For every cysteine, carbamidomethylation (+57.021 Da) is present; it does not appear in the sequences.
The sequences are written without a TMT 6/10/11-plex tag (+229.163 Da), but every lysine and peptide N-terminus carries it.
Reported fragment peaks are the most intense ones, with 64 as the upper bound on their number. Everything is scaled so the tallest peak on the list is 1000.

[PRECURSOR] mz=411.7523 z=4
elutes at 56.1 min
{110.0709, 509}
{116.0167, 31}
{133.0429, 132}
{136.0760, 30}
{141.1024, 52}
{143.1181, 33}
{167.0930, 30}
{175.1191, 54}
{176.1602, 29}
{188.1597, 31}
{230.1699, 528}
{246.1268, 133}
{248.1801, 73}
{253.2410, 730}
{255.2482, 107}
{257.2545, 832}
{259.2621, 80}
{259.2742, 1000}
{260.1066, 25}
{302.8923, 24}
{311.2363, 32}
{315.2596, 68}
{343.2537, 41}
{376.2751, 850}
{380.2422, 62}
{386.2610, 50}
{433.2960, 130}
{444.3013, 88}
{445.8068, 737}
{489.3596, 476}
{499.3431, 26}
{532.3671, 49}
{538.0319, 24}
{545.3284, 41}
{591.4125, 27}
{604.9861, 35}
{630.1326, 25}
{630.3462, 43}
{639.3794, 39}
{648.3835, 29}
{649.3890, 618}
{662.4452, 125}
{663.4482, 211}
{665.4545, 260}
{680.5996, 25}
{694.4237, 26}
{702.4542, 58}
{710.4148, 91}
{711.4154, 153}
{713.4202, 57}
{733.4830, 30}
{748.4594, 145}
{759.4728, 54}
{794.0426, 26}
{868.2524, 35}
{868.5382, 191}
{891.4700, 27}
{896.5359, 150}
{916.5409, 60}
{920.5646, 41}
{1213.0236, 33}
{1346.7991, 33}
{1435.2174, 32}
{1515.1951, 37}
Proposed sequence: KN[+0.9840]GHVCIK
Probability: 99%
Monoisotopic mass: 1642.9797 Da
Cleavages seen: 6 of 7
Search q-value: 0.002
Order taken from the database: K1-N2
Peak annotations: [(376.28, "y1"), (649.39, "y3"), (230.17, "whole tag"), (110.07, "Imm-H"), (489.36, "y2"), (868.54, "a4"), (896.54, "b4"), (748.46, "y4"), (133.04, "Imm-C(cam)"), (380.24, "b3++"), (702.45, "b2"), (759.47, "b3")]

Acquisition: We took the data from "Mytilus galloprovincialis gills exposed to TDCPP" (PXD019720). This sample is of Mytilus galloprovincialis origin. Sample details: run type: fraction series; material: gills; mixed conditions: control, solvent control (acetone) and TDCPP 10 µg/L at 7 and 28 days; extract: high pH reversed-phase peptide fraction; fraction: fraction 6. Proteins were proteolysed with trypsin. Tandem mass spectra were obtained on LTQ Orbitrap Elite.